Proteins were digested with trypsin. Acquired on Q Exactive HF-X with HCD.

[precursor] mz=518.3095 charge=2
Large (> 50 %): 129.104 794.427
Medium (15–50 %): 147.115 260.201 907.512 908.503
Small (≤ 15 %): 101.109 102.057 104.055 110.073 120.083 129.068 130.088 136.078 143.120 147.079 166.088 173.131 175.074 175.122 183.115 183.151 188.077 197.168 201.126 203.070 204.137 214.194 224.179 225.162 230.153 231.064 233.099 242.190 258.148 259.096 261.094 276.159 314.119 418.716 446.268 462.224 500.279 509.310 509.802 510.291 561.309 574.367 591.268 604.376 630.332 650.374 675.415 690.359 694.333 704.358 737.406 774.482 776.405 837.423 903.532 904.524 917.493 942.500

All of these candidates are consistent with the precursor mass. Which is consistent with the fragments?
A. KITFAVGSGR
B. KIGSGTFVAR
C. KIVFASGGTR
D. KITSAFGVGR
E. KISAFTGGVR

B

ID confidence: 0.99
Peak labels:
175.122 y1+ +R
650.374 y6+
737.406 y7+ +S
794.427 y8+ +G
907.512 y9+ +I
242.190 b2+ +KI
224.179 b2-H2O+
225.162 b2-NH3+
101.109 a1+
214.194 a2+
258.148 IGS internal
120.083 F immonium
Likely also present: MEVTKLEGK (2+, m/z 517.79): y1+ 147.115, y2+ 204.137, b2+ 261.094, y4+ 446.268, y5+ 574.367, y6+ 675.415, y7+ 774.482, y8+ 903.532